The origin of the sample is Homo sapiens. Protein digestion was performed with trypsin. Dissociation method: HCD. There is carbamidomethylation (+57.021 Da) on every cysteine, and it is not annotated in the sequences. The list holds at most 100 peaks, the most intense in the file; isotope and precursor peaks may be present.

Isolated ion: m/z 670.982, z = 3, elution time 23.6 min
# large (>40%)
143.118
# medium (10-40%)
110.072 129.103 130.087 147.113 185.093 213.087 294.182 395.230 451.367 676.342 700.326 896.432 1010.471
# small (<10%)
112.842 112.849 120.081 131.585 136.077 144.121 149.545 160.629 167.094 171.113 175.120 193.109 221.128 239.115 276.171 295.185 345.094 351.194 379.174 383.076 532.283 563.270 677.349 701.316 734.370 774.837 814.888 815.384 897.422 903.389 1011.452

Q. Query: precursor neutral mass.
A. First m/z − 1.00728, then × 3: 2009.924 Da.

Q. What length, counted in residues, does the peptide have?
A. The peptide has 18 residues.

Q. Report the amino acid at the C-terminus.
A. Lysine (K).

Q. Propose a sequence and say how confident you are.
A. {"GIPDGHRHMNGYGSHTFK": "near certain"}

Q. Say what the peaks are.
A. 110.07 imm. H, 120.08 imm. F, 129.10 y1-H2O, 130.09 y1-NH3, 136.08 imm. Y, 143.12 a2, 144.12 a2 M+1, 147.11 y1, 171.11 b2, 185.09 PD-CO internal, 213.09 PD internal, 239.12 HT internal, 276.17 y2-H2O, 294.18 y2, 295.19 y2 M+1, 395.23 y3, 563.27 PDGHR internal, 676.34 y6, 677.35 y6 M+1, 700.33 PDGHRH internal, 814.89 y14++, 815.38 y14++ M+1, 896.43 y8, 1010.47 y9

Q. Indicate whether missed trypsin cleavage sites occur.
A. Uncut after R7; total 1.

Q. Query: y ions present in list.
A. y1, y2, y3, y6, y8, y9 and y14.